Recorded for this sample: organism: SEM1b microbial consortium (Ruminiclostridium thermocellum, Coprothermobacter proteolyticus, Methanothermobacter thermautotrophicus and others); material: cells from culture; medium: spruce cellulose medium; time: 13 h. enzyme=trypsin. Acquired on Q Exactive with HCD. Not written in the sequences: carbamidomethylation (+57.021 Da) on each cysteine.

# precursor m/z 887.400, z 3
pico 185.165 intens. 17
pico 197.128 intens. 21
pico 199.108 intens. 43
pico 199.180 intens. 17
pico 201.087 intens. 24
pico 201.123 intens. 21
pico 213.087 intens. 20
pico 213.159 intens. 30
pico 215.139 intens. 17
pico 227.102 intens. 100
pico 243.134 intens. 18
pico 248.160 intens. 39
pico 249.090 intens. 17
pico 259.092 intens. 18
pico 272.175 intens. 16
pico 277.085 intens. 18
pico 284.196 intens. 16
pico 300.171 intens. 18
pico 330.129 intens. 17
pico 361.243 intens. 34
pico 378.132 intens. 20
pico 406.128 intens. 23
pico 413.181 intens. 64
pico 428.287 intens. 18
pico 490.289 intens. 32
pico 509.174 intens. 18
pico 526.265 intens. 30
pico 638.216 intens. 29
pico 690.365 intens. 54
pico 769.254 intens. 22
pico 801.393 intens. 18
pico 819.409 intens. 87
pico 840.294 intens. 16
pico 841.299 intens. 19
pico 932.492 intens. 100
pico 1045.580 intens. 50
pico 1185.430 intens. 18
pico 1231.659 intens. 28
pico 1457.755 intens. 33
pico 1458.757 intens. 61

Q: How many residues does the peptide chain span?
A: Length: 22 residues.

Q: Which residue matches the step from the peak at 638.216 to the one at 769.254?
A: Difference 131.038, in line with methionine (M) (residue mass 131.040).

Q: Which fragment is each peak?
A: [(197.128, "internal LT-H2O"), (199.108, "internal PE-CO"), (201.087, "internal AE"), (215.139, "internal LT"), (227.102, "internal PE"), (243.134, "internal LE"), (248.160, "y2"), (249.090, "b2"), (259.092, "internal EE"), (272.175, "internal WL-CO"), (300.171, "internal WL"), (330.129, "internal EAE"), (361.243, "y3"), (413.181, "internal PEW"), (490.289, "y4"), (509.174, "b4"), (526.265, "internal PEWL"), (638.216, "b5"), (690.365, "y6"), (769.254, "b6"), (801.393, "y7-H2O"), (819.409, "y7"), (840.294, "b7"), (932.492, "y8"), (1045.580, "y9"), (1185.430, "b10-H2O"), (1231.659, "y10"), (1457.755, "y12")]

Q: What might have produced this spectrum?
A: M[+15.9949]TMEEMAESFPEWLLEAEELTK, 0.90; or MTM[+15.9949]EEMAESFPEWLLEAEELTK, 0.10
The doubt is over which residue is modified.

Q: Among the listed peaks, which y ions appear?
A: y2, y3, y4, y6, y7, y8, y9, y10 and y12.